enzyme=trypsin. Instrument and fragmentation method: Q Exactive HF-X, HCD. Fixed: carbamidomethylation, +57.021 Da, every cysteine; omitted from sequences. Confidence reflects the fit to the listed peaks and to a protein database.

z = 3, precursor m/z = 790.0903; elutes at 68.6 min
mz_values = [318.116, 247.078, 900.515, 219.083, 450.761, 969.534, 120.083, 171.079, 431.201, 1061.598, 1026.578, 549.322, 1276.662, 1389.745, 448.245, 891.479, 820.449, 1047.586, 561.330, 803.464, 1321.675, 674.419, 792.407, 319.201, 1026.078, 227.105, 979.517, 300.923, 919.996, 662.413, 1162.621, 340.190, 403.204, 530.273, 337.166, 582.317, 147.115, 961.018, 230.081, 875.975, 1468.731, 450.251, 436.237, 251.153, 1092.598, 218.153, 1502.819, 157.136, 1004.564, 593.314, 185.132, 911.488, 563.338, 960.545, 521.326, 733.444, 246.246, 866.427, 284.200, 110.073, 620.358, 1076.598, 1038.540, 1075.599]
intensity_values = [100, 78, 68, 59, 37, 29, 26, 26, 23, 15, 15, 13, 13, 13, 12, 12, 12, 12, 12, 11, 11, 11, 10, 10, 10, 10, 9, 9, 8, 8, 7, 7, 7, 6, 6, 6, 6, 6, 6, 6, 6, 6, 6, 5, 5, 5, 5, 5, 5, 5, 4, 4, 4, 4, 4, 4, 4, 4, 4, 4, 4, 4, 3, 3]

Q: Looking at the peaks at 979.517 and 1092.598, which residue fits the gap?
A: The peaks are 113.081 apart, matching leucine or isoleucine (L/I) with residue mass 113.084.

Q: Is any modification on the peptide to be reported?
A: The answer is no.

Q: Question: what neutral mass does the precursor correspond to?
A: First m/z − 1.00728, then × 3: 2367.249 Da.

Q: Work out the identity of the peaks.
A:
- y1, 147.115
- y2, 218.153
- y3, 319.201
- y4, 448.245
- y5, 561.330
- y6, 674.419
- y7, 803.464
- y8, 900.515
- y8^2, 450.761
- y9, 1047.586
- y10, 1162.621
- y11, 1276.662
- y12, 1389.745
- y13, 1502.819
- y14^2, 820.449
- y16^2, 919.996
- y17^2, 969.534
- y18^2, 1026.078
- y19^2, 1061.598
- b2, 247.078
- b3, 318.116
- b4, 431.201
- b5, 530.273
- b8, 866.427
- b9, 979.517
- b10, 1092.598
- b12, 1321.675
- b13, 1468.731
- y15-NH3^2, 875.975
- y16-NH3^2, 911.488
- y17-NH3^2, 961.018
- a2, 219.083
- a4, 403.204
- int(AI-CO), 157.136
- int(AI), 185.132
- int(PE), 227.105
- int(ND), 230.081
- int(HL), 251.153
- int(AIV), 284.200
- int(AQH), 337.166
- int(PEI), 340.190
- int(VAQH), 436.237
- int(AQHL), 450.251
- int(PEIIE), 582.317
- H immonium, 110.073
- F immonium, 120.083
- y18^2+i, 1026.578

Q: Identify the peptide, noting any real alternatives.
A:
- DMAIVAQHLLNDFPEIIETAK, probability 0.99

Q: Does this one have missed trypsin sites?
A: No missed sites.

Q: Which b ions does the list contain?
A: b2, b3, b4, b5, b8, b9, b10, b12 and b13.

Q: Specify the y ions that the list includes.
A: y1, y2, y3, y4, y5, y6, y7, y8, y9, y10, y11, y12, y13, y14, y16, y17, y18 and y19.